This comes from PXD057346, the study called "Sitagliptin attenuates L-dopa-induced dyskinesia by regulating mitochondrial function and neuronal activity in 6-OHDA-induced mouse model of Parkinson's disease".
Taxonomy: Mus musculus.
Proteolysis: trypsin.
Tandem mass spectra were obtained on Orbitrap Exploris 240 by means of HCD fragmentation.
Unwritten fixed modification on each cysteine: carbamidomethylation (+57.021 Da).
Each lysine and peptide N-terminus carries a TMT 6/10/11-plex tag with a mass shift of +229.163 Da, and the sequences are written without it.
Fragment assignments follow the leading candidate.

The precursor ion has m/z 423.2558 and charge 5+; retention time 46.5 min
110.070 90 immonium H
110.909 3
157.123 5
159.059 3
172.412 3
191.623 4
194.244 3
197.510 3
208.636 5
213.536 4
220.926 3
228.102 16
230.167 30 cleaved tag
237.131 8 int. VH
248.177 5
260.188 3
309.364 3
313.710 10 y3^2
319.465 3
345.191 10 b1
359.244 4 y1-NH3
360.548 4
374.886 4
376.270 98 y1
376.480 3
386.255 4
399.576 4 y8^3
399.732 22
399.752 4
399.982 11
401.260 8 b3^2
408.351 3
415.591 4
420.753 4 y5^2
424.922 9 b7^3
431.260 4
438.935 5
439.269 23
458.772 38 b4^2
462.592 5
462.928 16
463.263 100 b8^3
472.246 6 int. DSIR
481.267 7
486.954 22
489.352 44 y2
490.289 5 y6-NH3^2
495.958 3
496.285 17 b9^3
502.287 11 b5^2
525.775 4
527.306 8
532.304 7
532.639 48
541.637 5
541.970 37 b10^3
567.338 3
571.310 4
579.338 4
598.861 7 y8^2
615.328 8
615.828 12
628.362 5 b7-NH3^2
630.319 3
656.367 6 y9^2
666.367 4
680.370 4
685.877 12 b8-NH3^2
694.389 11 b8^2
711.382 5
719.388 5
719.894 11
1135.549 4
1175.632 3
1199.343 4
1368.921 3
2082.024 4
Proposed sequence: DVKDSIRDVHIK
Certainty: high
Mods: only the fixed ones; Theoretical neutral mass: 2111.2671 Da; Precursor error: -11.6 ppm; Share of listed intensity explained: 61%; Neutral mass: 2111.243 Da